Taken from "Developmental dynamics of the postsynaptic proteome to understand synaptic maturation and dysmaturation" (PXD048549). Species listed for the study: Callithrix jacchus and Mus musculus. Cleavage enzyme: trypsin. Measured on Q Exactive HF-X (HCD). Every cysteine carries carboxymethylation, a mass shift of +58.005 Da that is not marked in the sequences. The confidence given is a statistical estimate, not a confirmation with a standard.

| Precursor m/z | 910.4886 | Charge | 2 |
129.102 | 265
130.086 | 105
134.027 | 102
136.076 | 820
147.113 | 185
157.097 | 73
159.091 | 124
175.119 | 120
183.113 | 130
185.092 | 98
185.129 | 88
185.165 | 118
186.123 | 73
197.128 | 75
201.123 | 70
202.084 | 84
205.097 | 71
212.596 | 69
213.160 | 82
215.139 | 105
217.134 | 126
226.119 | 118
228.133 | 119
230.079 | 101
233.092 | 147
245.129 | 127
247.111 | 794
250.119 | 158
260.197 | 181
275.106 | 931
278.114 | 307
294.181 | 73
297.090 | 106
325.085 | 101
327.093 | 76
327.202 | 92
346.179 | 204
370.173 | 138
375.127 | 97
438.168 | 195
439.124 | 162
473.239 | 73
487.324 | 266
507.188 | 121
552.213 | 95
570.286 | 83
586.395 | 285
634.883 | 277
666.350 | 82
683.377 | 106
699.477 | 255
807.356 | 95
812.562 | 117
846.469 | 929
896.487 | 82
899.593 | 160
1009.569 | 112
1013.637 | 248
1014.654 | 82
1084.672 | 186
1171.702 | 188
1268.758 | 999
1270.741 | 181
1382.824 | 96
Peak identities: y_1 +K (147.113); y_2 +I (260.197); y_4 +NI (487.324); y_5 +V (586.395); y_6 +I (699.477); y_7 +I (812.562); y_8 +S (899.593); y_9 +N (1013.637); y_10 +A (1084.672); y_11 +S (1171.702); y_12 +P (1268.758); y_12++ (634.883); b_2 +LC (275.106); b_3 +Y (438.168); b_4 +N (552.213); y_1-H2O (129.102); y_1-NH3 (130.086); a_2 (247.111); PS-CO internal (157.097); SI-H2O internal (183.113); PS internal (185.092); IV-CO internal (185.165); SI internal (201.123); NS internal (202.084); IV internal (213.160); NI internal (228.133); YN-CO internal (250.119); YN internal (278.114); CY-CO internal (297.090); CY internal (325.085); IVN internal (327.202); NPSA internal (370.173); PSANSI internal (570.286); imm(Y) (136.076)
Best hit: LCYNPSANSIIVNIIK [99%]
Mods: only the fixed ones
Molecular formula: C81H134N20O25S
Calculated monoisotopic mass: 1818.9550 Da
Share of listed intensity explained: 67%
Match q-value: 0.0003
Neutral mass: 1818.963 Da
Specificity: one end was not made by the enzyme
Order not fixed by the main ion series: L1-C2, N13-I14